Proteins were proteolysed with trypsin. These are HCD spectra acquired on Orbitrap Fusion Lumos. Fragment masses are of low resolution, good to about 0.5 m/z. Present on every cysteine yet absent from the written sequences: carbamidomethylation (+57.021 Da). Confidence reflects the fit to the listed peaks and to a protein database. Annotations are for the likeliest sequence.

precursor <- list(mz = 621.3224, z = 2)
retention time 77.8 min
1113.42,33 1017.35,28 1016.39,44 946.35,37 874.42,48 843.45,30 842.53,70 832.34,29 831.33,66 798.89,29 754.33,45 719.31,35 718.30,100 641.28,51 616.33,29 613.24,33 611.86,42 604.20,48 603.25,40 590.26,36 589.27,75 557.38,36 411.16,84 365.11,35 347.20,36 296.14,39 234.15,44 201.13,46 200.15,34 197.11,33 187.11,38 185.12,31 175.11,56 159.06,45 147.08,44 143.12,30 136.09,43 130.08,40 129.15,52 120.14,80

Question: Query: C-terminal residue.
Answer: It is lysine (K).

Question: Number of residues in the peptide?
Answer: Its length is 11 residues.

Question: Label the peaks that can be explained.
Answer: 147.08 is y1, 234.15 is y2, 347.20 is y3, 589.27 is y5, 718.30 is y6, 831.33 is y7, 946.35 is y8, 296.14 is b3, 411.16 is b4, 129.15 is y1-H2O, 197.11 is a2, 590.26 is y5 M+1, 719.31 is y6 M+1, 832.34 is y7 M+1

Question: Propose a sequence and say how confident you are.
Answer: [Gln->pyro-Glu]-QLADLENQLSK [99%]

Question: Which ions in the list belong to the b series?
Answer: b3 and b4.

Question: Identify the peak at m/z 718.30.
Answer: m/z 718.30 is assigned as y6, that is, the last 6 residues (ENQLSK), charge 1+.

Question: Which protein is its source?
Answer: Lamin (A0A913XHC1), residues 146 to 156.